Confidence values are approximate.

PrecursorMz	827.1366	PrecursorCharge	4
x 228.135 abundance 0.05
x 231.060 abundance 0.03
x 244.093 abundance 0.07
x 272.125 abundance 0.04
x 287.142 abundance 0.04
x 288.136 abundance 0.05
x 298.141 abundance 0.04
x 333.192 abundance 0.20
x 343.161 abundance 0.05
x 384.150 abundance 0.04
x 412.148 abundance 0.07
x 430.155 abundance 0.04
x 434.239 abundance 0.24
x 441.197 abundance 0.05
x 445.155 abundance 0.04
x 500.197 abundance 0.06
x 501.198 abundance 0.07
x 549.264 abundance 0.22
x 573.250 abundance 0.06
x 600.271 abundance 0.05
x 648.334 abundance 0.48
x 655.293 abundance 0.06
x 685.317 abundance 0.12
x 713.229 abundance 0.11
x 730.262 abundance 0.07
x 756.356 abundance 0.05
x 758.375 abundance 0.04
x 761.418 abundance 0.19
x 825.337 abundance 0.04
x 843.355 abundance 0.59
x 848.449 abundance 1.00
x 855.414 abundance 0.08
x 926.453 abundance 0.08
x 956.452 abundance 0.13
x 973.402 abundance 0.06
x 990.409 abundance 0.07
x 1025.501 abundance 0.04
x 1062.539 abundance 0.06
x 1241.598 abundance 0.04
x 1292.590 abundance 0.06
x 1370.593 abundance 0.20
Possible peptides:
1. NGAADADNLFPASEDGKAVAVDDDVSIVDTWK [0.90]
Mods: none | Elemental formula: C142H217N37O54 | Calculated mass: 3304.5372 Da | Intensity explained: 56% | Backbone bonds with an ion: 8 of 31 | Observed mass: 3304.517 Da | Order taken from the database: N1-V21, D24-V25, W31-K32
Assignments: y7 at 848.449, y5 at 648.334, y3 at 434.239, y4 at 549.264, y2 at 333.192, y6 at 761.418, b5-NH3 at 412.148, int PASED at 500.197, y11 at 1292.590, y9 at 1062.539, int TW at 288.136, int NL at 228.135, int DNL at 343.161, b9-NH3 at 825.337, int VDDD at 445.155, int DD at 231.060

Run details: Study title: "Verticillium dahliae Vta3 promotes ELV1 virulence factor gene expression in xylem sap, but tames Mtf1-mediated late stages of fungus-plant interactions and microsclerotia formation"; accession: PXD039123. Sampled organism(s): Verticillium dahliae JR2. Sample conditions: strain: JR2; material: mycelium; medium: potato dextrose medium; time: 5 days growth; extract: GFP-Trap pull-down eluate. The protease used was trypsin. Recorded on Q Exactive HF. The software merged each recognised isotope cluster into one peak at charge 1.